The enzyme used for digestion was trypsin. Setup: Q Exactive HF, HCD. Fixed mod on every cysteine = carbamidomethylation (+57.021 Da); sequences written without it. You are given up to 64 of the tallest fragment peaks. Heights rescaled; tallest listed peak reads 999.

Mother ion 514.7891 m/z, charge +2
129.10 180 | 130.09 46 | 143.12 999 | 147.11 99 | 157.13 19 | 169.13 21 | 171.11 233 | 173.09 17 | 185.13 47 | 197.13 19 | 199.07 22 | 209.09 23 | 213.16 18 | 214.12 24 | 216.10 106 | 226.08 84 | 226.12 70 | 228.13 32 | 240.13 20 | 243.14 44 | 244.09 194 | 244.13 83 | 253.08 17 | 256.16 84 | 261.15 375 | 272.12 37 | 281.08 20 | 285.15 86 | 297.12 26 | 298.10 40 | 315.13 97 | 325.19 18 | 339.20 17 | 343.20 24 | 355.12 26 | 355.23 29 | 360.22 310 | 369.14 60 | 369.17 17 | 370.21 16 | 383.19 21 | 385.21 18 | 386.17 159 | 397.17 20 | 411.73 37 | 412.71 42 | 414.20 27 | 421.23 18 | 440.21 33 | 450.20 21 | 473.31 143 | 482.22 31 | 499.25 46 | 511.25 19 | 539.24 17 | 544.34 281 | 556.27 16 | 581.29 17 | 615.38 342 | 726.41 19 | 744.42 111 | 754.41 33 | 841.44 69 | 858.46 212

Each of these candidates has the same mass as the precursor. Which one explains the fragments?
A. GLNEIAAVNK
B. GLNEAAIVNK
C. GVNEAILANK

B
Totals of matched b and y ions: 9 for A, 12 for B and 2 for C.

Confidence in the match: 0.99
Annotated peaks: y1 147.11; y2 261.15; y3 360.22; y4 473.31; y5 544.34; y6 615.38; y7 744.42; y8 858.46; b2 171.11; b3 285.15; b4 414.20; b6 556.27; y1-18 129.10; y1-17 130.09; y2-18 243.14; y2-17 244.13; y3-17 343.20; y7-18 726.41; y8-17 841.44; y8-17(2+) 421.23; b4-17 397.17; b6-17 539.24; a2 143.12; internal-AI-28 157.13; internal-AI 185.13; internal-IV 213.16; internal-VN 214.12; internal-NE-28 216.10; internal-NE-18 226.08; internal-LN 228.13; internal-NE 244.09; internal-AAI 256.16; internal-EAA 272.12; internal-NEA-18 297.12; internal-NEA 315.13; internal-AAIV 355.23; internal-EAAI 385.21; internal-NEAA 386.17